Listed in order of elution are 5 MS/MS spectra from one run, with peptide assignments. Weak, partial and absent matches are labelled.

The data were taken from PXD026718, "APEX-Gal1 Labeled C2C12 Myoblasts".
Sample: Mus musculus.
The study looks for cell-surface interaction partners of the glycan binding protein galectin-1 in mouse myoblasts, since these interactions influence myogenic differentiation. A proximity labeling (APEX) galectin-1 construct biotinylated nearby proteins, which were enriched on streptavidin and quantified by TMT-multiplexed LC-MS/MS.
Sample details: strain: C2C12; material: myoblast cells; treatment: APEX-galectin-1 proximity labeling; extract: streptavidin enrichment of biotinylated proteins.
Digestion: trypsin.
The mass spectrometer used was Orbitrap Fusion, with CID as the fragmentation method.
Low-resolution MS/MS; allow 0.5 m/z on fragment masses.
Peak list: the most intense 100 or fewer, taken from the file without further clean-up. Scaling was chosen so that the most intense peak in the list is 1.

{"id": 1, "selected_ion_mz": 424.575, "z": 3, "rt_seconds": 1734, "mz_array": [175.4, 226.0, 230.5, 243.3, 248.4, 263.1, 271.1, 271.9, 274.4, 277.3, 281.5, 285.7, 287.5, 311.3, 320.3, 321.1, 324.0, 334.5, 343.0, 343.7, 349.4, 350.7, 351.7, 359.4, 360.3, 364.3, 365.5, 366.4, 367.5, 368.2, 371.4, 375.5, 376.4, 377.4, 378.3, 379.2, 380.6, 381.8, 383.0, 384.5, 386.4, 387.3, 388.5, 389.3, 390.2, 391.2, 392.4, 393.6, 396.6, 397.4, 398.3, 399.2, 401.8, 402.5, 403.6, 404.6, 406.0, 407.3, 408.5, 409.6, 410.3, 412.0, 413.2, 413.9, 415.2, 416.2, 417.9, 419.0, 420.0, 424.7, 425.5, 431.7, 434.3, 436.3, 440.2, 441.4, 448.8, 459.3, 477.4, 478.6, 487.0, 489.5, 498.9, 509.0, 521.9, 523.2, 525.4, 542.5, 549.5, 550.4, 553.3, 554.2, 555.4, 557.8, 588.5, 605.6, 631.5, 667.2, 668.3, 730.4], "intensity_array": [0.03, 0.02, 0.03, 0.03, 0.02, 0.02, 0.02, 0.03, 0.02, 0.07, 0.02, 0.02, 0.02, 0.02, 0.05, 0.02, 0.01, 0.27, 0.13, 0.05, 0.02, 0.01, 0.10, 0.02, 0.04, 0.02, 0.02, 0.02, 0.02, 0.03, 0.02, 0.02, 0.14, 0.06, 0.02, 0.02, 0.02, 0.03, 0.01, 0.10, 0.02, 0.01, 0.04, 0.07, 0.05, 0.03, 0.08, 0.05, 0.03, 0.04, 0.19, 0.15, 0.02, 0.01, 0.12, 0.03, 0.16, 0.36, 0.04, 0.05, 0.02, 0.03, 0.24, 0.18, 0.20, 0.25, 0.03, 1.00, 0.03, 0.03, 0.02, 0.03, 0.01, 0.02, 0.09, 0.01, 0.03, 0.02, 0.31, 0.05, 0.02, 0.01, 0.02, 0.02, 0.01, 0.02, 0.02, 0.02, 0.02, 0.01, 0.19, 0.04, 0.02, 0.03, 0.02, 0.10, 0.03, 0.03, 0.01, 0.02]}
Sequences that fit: {"[+229.1629]-GEHNQTK[+229.1629]": "70%"}
Interpreted peaks: b4 2+ (334.5), y1 (376.4), b5 2+ or b2-H2O (398.3), b2 (416.2), precursor-H2O 3+ (419.0), y2 (477.4), y2 13C (478.6), b3 (553.3), b3 13C (554.2), y3 (605.6)

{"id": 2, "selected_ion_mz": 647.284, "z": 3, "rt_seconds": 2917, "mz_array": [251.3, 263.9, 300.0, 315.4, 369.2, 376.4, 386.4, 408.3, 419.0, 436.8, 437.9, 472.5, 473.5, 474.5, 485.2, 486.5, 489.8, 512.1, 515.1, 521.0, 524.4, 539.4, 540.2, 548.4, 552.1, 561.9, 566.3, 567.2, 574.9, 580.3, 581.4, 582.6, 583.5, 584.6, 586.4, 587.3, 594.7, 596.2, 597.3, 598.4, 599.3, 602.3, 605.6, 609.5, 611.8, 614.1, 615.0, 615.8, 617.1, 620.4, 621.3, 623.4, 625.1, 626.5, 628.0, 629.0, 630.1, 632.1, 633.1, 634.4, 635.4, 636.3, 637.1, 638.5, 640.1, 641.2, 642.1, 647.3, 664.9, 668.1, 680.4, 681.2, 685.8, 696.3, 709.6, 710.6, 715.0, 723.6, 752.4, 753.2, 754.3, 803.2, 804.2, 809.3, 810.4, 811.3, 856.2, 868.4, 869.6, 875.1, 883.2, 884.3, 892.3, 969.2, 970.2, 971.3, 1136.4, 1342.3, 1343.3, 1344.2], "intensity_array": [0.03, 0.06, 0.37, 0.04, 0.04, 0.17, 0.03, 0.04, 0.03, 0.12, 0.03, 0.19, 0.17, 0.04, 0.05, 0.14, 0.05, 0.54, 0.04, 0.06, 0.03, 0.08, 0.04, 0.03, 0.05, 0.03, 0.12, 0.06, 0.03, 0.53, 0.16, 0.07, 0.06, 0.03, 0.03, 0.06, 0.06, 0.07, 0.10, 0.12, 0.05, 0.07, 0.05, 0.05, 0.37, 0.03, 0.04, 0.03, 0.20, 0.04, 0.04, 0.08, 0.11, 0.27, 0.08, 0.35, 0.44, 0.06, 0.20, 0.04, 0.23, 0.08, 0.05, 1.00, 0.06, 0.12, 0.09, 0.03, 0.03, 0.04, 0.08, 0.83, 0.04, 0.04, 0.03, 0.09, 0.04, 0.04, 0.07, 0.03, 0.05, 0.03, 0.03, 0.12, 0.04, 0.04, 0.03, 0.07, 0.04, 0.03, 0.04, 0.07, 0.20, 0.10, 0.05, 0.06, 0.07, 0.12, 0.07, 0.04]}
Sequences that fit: {"[+229.1629]-RPDGC[+57.0215]GVC[+57.0215]GGDGSTC[+57.0215]R": "99%"}
Intensity explained: 29%
Bond coverage: 8 of 15
Interpreted peaks: b3 2+ (300.0), b1 (386.4), b6 2+ (436.8), y9 2+ (485.2), b7 2+ (486.5), b8 2+ (566.3), y5 (580.3), y5 13C (581.4), b3 (598.4), b3 13C (599.3), b10 2+ (623.4), b11 2+ (681.2), y7 (752.4), y8 (809.3), y8 13C (810.4), y9 (969.2), y9 13C (970.2), y13 (1342.3), y13 13C (1343.3)

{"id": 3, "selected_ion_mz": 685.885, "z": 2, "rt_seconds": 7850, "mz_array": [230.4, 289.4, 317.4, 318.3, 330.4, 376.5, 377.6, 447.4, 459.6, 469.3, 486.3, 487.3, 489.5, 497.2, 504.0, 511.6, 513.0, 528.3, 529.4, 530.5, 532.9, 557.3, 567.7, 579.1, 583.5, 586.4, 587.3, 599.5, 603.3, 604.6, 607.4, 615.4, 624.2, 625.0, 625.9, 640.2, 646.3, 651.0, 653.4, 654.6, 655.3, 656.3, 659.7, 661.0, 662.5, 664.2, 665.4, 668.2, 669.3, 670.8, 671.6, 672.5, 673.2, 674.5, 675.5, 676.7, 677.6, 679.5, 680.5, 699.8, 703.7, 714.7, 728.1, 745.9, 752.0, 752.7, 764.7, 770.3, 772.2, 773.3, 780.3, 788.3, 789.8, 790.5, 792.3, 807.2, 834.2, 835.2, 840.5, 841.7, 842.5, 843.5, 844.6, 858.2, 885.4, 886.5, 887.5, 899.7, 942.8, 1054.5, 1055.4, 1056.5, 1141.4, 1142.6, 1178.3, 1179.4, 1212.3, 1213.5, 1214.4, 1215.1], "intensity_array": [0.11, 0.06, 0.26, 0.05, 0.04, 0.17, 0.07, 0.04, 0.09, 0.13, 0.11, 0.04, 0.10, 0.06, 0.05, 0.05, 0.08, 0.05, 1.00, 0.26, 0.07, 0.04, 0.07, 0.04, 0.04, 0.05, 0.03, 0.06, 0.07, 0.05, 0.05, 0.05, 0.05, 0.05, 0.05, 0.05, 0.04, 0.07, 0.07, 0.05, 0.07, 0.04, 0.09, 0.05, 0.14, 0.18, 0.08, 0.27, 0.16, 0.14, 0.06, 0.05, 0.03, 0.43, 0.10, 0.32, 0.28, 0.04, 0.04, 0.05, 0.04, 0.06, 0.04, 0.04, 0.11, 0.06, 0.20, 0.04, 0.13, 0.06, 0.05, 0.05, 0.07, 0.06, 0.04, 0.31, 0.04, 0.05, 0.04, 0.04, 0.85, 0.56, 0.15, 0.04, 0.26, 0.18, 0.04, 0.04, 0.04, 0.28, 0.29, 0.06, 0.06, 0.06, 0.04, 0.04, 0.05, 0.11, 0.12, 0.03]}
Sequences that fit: {"[+229.1629]-SPDGWLPLTR": "85%"}
Intensity explained: 39%
Bond coverage: 4 of 9
Interpreted peaks: b1 (317.4), y4-NH3 (469.3), y4 (486.3), y4 13C (487.3), b3 (529.4), b3 13C (530.5), precursor-H2O 2+ (676.7), b5 (772.2), b5 13C (773.3), y7 (842.5), y7 13C (843.5), b6 (885.4), b6 13C (886.5), y9 (1054.5)

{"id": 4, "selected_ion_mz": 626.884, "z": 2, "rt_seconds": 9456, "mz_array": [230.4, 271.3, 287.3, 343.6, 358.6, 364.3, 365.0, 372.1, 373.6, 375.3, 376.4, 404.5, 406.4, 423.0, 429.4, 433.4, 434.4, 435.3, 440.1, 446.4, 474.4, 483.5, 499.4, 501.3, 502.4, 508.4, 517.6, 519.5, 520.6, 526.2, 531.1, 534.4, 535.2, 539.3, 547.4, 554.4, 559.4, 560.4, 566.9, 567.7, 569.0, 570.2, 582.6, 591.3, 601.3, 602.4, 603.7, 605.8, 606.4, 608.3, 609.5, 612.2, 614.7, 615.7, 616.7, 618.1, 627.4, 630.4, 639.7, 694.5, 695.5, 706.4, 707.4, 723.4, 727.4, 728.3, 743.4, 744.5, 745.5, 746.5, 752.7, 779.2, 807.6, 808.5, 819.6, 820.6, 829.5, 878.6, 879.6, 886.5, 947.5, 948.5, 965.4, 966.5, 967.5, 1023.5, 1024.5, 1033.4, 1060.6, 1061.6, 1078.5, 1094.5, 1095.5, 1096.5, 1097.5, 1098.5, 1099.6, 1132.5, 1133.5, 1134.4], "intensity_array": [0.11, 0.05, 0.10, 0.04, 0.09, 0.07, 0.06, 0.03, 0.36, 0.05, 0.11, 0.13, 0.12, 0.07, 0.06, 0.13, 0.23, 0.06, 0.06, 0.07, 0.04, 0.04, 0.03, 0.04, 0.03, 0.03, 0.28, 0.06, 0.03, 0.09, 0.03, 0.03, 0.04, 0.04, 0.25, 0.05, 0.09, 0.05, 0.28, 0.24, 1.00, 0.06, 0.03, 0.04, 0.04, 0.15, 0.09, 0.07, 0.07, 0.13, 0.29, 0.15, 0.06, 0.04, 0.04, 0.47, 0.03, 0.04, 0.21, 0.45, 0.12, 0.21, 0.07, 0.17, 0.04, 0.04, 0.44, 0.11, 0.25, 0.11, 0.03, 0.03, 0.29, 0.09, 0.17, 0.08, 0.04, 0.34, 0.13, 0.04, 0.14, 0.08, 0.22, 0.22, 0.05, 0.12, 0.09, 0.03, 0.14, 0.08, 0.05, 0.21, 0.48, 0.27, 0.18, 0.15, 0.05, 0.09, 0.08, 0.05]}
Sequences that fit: {"[+229.1629]-GFIFLASLR": "99%"}
Intensity explained: 29%
Bond coverage: 6 of 8
Interpreted peaks: b1 (287.3), y3 (375.3), a2 (406.4), y4-NH3 (429.4), b2 (434.4), b2 13C (435.3), y4 (446.4), a3 (519.5), b3 (547.4), y5 (559.4), precursor-H2O 2+ (618.1), b4 (694.5), b4 13C (695.5), y6 (706.4), y6 13C (707.4), b5 (807.6), b5 13C (808.5), y7 (819.6), y7 13C (820.6), b6 (878.6), b6 13C (879.6), b7-H2O (947.5), b7-H2O 13C (948.5)

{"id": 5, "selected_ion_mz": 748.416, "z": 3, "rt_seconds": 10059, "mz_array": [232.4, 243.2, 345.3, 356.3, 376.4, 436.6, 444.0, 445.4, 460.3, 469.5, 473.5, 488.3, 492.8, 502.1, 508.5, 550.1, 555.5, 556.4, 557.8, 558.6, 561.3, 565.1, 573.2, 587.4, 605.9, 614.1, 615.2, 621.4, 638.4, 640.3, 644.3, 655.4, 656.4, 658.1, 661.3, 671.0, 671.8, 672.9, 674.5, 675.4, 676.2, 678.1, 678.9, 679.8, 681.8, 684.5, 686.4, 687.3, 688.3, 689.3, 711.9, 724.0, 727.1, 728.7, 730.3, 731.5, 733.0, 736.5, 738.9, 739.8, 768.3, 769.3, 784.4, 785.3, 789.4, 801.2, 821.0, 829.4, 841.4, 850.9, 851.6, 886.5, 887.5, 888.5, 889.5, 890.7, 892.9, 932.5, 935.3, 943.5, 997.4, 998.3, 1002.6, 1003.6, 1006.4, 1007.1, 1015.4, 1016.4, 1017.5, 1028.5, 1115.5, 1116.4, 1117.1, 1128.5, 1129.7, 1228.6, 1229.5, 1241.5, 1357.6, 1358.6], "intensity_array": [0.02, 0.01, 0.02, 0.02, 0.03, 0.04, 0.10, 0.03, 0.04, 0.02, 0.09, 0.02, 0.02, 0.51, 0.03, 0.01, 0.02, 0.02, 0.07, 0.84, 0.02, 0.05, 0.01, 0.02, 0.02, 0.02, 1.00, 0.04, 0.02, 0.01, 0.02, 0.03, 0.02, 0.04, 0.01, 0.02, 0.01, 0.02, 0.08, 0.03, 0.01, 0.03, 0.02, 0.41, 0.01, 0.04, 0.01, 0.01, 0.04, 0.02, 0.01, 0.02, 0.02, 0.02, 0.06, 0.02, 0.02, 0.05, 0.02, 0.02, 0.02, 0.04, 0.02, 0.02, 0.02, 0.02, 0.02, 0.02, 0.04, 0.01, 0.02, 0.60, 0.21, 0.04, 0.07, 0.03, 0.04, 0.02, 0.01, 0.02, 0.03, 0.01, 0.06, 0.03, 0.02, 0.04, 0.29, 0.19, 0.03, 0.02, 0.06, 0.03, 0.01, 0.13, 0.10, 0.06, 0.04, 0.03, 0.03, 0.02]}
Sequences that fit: {"[+229.1629]-ETTISQLLIEPTDLDIGR": "99%"}
Intensity explained: 72%
Bond coverage: 9 of 17
Interpreted peaks: y8 2+ (444.0), b7 2+ (502.1), y9 2+ (508.5), b8 2+ (558.6), b3 (561.3), b9 2+ (615.2), y11 2+ (621.4), b4 (674.5), b4 13C (675.4), y12 2+ (678.1), b10 2+ (679.8), y6 (688.3), y6 13C (689.3), y7 (789.4), y8 (886.5), y8 13C (887.5), b6 (889.5), b7 (1002.6), b7 13C (1003.6), y9 (1015.4), y9 13C (1016.4), b8 (1115.5), b8 13C (1116.4), y10 (1128.5), b9 (1228.6), b9 13C (1229.5)